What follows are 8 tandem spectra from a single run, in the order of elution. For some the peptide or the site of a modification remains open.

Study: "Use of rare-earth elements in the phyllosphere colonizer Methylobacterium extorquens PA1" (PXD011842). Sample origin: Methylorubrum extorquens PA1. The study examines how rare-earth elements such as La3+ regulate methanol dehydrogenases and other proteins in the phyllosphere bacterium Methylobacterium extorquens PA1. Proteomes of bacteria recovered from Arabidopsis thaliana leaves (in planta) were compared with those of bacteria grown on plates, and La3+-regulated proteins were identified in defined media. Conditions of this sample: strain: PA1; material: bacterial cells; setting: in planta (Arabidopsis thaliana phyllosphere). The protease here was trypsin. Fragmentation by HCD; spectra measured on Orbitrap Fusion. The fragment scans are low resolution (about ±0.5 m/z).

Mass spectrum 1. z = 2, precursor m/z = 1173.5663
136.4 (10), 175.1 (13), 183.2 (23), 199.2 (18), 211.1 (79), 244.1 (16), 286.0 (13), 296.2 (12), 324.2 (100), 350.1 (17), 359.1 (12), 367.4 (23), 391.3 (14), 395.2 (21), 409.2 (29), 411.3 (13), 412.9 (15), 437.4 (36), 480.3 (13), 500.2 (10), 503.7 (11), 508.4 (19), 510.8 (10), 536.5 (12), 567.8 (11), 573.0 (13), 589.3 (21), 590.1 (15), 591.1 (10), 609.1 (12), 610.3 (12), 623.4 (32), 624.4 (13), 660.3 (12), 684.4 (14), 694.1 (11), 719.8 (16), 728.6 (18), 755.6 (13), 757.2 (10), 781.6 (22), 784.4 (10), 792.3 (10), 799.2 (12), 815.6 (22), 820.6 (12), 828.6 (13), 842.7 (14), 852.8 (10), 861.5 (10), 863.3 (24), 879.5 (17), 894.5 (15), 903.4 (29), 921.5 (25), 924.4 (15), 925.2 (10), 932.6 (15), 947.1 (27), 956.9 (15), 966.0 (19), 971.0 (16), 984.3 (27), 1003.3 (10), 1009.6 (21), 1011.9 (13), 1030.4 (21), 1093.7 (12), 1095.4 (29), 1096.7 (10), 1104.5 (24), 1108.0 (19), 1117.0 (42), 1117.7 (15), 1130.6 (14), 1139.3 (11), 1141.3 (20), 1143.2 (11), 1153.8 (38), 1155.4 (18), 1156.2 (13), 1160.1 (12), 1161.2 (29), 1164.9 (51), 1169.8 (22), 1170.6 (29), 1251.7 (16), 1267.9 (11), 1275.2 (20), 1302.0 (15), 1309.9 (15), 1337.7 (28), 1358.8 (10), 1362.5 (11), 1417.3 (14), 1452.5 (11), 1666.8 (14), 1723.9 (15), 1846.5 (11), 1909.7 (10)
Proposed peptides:
#1 IPLIAN[+0.9840]GTIDLEC[+57.0215]GSTTNNADR	near certain
Marked peaks:
* 175.1 = y1
* 589.3 = y5
* 1095.4 = y10
* 1337.7 = y12
* 1452.5 = y13
* 1666.8 = y15
* 1723.9 = y16
* 1909.7 = y18
* 1117.0 = y21²⁺
* 211.1 = b2
* 324.2 = b3
* 437.4 = b4
* 508.4 = b5
* 623.4 = b6
* 781.6 = b8
* 894.5 = b9
* 1009.6 = b10
* 1251.7 = b12
* 183.2 = a2
* 296.2 = a3
* 480.3 = a5
* 1164.9 = precursor-H2O²⁺
* 624.4 = b6+i

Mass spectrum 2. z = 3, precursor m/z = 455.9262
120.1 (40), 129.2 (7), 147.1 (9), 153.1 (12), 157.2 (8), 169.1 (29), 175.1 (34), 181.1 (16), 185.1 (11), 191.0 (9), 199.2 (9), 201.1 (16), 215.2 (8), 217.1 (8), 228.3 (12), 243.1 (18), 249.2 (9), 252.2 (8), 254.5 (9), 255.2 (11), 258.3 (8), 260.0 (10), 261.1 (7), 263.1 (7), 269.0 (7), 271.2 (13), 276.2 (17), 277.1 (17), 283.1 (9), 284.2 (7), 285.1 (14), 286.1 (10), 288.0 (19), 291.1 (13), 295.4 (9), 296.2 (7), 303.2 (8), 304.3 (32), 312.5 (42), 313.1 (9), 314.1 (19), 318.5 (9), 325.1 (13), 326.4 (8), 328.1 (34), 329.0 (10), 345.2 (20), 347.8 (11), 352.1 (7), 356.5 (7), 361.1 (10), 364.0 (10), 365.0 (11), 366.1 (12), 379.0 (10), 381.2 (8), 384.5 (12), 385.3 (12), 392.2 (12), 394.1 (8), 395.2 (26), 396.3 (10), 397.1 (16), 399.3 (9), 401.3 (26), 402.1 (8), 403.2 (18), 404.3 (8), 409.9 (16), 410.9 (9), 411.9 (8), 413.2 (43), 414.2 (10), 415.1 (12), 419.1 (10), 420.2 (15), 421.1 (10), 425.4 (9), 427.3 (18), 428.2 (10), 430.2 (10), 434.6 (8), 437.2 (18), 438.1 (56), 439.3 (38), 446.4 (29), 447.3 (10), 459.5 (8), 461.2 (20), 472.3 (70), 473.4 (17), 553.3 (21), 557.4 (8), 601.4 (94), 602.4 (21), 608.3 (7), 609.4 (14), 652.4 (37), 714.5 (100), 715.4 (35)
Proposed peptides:
#1 [+43.0058]-HFQPVIEAIIR	likely
Marked peaks:
* 175.1 = y1
* 401.3 = y3
* 472.3 = y4
* 601.4 = y5
* 714.5 = y6
* 181.1 = b1
* 328.1 = b2
* 553.3 = b4
* 652.4 = b5
* 271.2 = y2-NH3
* 153.1 = a1
* 120.1 = F immonium
* 402.1 = y3+i
* 473.4 = y4+i
* 602.4 = y5+i
* 715.4 = y6+i

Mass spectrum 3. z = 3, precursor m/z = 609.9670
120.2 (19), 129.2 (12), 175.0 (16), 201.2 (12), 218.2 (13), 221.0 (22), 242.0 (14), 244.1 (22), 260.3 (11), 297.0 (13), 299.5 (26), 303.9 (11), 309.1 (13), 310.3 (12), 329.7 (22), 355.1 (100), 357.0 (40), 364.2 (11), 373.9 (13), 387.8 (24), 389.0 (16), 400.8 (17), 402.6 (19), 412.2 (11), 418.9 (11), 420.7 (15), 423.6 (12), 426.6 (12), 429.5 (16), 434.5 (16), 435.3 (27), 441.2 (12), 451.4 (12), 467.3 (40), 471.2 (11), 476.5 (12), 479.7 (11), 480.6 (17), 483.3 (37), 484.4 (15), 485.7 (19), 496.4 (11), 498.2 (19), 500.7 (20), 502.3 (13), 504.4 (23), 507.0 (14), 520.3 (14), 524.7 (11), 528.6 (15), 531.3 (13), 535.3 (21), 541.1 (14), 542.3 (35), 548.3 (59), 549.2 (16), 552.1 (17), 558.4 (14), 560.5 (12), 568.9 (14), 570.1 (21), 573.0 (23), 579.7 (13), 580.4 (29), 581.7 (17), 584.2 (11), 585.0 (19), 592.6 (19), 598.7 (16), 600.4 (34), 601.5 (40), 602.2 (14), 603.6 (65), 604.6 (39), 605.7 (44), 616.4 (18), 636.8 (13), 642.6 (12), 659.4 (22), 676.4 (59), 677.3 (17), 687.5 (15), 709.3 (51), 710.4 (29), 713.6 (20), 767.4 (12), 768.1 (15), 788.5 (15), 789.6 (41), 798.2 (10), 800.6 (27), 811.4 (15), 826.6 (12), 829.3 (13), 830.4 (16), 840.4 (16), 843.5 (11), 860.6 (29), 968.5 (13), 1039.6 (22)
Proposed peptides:
#1 [+43.0058]-NTHALEMQALQIMER	toss-up
Marked peaks:
* 435.3 = y3
* 548.3 = y4
* 676.4 = y5
* 789.6 = y6
* 860.6 = y7
* 560.5 = y9²⁺
* 467.3 = b4
* 580.4 = b5
* 709.3 = b6
* 840.4 = b7
* 420.7 = b7²⁺
* 968.5 = b8
* 1039.6 = b9
* 520.3 = b9²⁺
* 659.4 = y5-NH3
* 549.2 = y4+i
* 677.3 = y5+i
* 710.4 = b6+i

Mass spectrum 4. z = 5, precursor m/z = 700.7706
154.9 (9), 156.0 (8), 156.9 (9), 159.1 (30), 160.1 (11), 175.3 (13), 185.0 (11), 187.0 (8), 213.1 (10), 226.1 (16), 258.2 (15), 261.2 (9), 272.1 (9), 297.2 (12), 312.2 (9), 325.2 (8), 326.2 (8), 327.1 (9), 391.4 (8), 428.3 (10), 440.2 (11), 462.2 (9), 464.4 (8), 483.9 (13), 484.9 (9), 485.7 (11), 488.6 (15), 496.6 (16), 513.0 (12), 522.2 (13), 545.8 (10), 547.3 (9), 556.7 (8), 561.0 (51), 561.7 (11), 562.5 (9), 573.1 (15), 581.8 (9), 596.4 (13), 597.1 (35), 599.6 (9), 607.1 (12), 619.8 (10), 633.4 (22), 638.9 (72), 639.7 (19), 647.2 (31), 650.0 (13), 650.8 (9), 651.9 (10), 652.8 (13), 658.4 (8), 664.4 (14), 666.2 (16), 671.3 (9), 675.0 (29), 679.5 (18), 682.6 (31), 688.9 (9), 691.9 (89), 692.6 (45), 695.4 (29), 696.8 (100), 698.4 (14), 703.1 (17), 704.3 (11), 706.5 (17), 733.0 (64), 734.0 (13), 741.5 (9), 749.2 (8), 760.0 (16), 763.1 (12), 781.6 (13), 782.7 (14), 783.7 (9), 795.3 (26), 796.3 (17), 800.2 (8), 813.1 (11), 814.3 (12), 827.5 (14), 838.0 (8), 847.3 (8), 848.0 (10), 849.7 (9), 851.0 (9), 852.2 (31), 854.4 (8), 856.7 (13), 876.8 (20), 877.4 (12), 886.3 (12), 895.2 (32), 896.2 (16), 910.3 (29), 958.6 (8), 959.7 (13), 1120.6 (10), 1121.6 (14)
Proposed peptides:
#1 AWDGQLRQPVFLLWPGAVTATAPIEGFQHHR selected as M+1	near certain
Marked peaks:
* 175.3 = y1
* 312.2 = y2
* 781.6 = y6
* 391.4 = y6²⁺
* 910.3 = y7
* 1120.6 = y9
* 561.0 = y9²⁺
* 647.2 = y11²⁺
* 682.6 = y12²⁺
* 733.0 = y13²⁺
* 895.2 = y17²⁺
* 597.1 = y17³⁺
* 258.2 = b2
* 671.3 = b6
* 827.5 = b7
* 650.0 = b11²⁺
* 763.1 = b13²⁺
* 706.5 = b12²⁺ or y5-H2O
* 159.1 = W immonium

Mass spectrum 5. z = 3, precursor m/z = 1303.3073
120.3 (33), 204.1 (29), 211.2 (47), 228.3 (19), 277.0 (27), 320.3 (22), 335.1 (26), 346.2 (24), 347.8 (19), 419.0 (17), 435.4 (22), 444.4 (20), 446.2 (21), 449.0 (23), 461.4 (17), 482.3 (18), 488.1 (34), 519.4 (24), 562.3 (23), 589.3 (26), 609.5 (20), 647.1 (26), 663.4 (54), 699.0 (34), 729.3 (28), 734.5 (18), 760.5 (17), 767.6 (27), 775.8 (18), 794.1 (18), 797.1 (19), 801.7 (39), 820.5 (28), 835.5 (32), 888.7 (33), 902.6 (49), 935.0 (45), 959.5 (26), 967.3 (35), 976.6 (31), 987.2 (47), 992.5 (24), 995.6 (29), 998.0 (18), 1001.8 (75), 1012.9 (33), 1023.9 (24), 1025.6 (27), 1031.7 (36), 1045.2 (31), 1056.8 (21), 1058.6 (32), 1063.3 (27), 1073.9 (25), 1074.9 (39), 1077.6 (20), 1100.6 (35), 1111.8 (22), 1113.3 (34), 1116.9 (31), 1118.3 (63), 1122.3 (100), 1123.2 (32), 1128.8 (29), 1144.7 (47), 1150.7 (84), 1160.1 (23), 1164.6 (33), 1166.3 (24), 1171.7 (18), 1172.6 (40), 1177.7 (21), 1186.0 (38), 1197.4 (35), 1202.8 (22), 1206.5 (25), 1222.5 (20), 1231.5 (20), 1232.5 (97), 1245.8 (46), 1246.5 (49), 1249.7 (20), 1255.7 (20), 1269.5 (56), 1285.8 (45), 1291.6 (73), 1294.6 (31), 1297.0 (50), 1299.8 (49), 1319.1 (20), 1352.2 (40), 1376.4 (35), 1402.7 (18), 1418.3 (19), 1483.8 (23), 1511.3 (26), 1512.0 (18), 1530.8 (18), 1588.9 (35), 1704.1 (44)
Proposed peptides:
#1 FEAASPLGN[+0.9840]GQC[+57.0215]SAPHPLTVTALADGVTLEPAATLNC[+57.0215]R	likely
#2 FEAASPLGNGQC[+57.0215]SAPHPLTVTALADGVTLEPAATLNC[+57.0215]R selected as M+1	long shot
#3 FEAASPLGNGQ[+0.9840]C[+57.0215]SAPHPLTVTALADGVTLEPAATLNC[+57.0215]R	long shot
Marked peaks, taking the likeliest candidate:
* 335.1 = y2
* 562.3 = y4
* 663.4 = y5
* 734.5 = y6
* 902.6 = y8
* 1031.7 = y9
* 1144.7 = y10
* 1245.8 = y11
* 1294.6 = y25²⁺
* 1418.3 = y27²⁺
* 277.0 = b2
* 888.7 = b9
* 320.3 = a3
* 120.3 = F immonium

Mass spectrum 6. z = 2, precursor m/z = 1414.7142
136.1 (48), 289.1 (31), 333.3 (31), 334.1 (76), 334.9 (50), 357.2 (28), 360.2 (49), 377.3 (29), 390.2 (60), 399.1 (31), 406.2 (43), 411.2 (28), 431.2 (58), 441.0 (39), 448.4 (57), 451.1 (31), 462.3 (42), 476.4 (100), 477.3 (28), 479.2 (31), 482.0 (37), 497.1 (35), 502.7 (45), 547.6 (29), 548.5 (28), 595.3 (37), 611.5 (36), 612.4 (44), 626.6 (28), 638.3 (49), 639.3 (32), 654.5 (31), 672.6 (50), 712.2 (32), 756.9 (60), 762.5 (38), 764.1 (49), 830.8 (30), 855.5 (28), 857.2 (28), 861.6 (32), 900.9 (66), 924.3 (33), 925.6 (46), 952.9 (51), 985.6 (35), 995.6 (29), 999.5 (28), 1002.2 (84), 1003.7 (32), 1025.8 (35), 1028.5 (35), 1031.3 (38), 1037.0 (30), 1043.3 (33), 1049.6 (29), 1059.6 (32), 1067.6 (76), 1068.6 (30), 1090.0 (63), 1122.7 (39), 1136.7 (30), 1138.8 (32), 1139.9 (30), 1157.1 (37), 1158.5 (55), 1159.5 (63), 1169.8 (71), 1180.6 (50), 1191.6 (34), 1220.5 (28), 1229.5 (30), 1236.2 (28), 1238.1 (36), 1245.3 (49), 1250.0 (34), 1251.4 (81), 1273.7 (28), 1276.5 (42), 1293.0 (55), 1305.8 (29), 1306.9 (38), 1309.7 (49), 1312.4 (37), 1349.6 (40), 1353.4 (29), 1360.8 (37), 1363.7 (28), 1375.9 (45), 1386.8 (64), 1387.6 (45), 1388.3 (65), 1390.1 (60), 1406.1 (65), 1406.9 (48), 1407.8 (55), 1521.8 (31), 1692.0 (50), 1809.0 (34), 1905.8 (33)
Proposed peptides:
#1 GYLAAYADVAAAGINPLEHYLTYGWK selected as M+1	very likely
#2 GYLAAYADVAAAGIN[+0.9840]PLEHYLTYGWK	long shot
Marked peaks, taking the likeliest candidate:
* 333.3 = y2
* 390.2 = y3
* 654.5 = y5
* 1067.6 = y8
* 1309.7 = y10
* 1002.2 = y18²⁺
* 1059.6 = y19²⁺
* 334.1 = b3
* 476.4 = b5
* 924.3 = b9
* 995.6 = b10
* 377.3 = a4
* 1049.6 = y8-H2O or b11-NH3
* 136.1 = Y immonium
* 477.3 = b5+i
* 1068.6 = y8+i

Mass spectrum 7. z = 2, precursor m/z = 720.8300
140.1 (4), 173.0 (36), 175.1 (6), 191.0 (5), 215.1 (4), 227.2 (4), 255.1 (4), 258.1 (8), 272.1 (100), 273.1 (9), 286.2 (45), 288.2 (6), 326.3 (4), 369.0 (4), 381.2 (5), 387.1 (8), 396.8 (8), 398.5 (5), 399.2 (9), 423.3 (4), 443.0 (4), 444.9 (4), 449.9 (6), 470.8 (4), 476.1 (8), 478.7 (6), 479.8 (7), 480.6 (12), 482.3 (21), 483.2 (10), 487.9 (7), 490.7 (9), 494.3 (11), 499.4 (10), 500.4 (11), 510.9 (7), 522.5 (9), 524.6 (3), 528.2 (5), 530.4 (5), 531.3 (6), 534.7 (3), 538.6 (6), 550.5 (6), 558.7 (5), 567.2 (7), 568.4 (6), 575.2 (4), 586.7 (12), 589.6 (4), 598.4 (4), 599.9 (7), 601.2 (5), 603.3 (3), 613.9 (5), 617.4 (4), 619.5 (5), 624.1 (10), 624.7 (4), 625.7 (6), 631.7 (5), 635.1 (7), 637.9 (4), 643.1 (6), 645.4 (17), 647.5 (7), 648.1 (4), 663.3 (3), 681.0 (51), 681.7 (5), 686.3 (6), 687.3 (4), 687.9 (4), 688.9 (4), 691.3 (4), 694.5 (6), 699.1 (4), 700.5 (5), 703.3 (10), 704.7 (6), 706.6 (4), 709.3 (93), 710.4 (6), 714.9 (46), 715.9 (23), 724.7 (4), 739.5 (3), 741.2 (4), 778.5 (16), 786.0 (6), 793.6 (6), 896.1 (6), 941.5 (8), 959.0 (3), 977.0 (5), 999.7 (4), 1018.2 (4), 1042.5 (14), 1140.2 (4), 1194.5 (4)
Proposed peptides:
#1 [+43.0058]-ELLTYMMEDPR	very likely
Marked peaks:
* 175.1 = y1
* 272.1 = y2
* 387.1 = y3
* 647.5 = y5
* 778.5 = y6
* 941.5 = y7
* 1042.5 = y8
* 173.0 = b1
* 286.2 = b2
* 399.2 = b3
* 500.4 = b4
* 663.3 = b5
* 499.4 = y4-NH3
* 482.3 = b4-H2O
* 645.4 = b5-H2O
* 258.1 = a2

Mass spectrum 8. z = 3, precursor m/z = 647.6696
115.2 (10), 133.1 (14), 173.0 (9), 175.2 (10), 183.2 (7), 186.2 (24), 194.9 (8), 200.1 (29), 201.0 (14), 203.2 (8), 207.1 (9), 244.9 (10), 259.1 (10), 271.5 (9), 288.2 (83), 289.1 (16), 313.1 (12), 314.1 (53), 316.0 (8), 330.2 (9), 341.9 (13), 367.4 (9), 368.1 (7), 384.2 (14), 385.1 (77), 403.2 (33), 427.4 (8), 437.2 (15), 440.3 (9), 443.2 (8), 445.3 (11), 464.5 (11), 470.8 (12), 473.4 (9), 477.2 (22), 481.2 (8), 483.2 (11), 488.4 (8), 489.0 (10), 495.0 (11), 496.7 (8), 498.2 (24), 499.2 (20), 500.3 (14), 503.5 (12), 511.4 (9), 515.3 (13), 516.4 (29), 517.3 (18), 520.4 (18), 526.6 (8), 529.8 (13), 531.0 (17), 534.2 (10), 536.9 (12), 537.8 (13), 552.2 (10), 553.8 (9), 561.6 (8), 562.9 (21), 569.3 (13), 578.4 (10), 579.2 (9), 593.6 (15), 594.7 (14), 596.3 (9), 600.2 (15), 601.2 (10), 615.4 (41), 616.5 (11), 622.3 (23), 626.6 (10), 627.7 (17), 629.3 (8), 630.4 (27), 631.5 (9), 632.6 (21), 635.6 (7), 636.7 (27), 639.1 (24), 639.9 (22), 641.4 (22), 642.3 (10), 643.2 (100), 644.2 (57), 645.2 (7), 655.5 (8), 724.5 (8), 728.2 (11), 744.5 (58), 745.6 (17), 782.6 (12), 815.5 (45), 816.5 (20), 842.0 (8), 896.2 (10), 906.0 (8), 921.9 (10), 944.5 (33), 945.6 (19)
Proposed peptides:
#1 [+43.0058]-AAQALAEEGIEAEVIDLR	very likely
Marked peaks:
* 175.2 = y1
* 288.2 = y2
* 403.2 = y3
* 516.4 = y4
* 615.4 = y5
* 744.5 = y6
* 815.5 = y7
* 944.5 = y8
* 622.3 = y11²⁺
* 186.2 = b2
* 314.1 = b3
* 385.1 = b4
* 569.3 = b6
* 368.1 = b4-NH3
* 616.5 = y5+i
* 745.6 = y6+i
* 816.5 = y7+i
* 945.6 = y8+i